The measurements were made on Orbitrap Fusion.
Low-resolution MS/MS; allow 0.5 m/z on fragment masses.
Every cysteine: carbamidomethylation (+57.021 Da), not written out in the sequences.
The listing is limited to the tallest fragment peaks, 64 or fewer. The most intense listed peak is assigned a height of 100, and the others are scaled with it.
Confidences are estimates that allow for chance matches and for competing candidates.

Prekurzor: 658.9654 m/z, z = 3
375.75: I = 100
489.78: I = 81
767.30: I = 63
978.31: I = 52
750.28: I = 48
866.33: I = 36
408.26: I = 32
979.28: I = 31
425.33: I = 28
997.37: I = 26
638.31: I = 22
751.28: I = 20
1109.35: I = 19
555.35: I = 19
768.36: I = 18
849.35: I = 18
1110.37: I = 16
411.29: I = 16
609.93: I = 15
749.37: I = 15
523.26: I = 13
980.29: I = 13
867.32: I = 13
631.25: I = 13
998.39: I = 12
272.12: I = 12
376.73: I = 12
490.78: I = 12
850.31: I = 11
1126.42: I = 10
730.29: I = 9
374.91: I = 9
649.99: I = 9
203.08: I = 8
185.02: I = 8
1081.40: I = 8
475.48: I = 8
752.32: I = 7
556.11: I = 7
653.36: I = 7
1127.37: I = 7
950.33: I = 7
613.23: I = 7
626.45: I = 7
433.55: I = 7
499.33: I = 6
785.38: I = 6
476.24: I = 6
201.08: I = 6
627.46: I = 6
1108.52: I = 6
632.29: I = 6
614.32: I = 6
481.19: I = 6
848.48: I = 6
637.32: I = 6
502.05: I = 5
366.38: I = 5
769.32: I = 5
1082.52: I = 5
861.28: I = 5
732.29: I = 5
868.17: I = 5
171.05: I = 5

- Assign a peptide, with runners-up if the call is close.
  HR[+10.0083]EDSDVEMVEDDSR[+10.0083]K[+8.0142] (99%)

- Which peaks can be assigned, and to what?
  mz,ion
375.75,b6^2
408.26,y3
425.33,b7^2
489.78,b8^2
499.33,y8^2
523.26,y4
555.35,b9^2
638.31,y5
732.29,b6-H2O
749.37,y6-H2O
750.28,b6
751.28,b6 M+1
767.30,y6
768.36,y6 M+1
848.48,y7-H2O
849.35,b7
850.31,b7 M+1
866.33,y7
867.32,y7 M+1
978.31,b8
979.28,b8 M+1
997.37,y8
998.39,y8 M+1
1108.52,y9-H2O
1109.35,b9
1110.37,b9 M+1
1126.42,y9
1127.37,y9 M+1

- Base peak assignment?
  The ion at m/z 375.75 is b6^2, corresponding to the first 6 residues (HREDSD), charge 2+.

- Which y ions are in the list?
  y3, y4, y5, y6, y7, y8 and y9.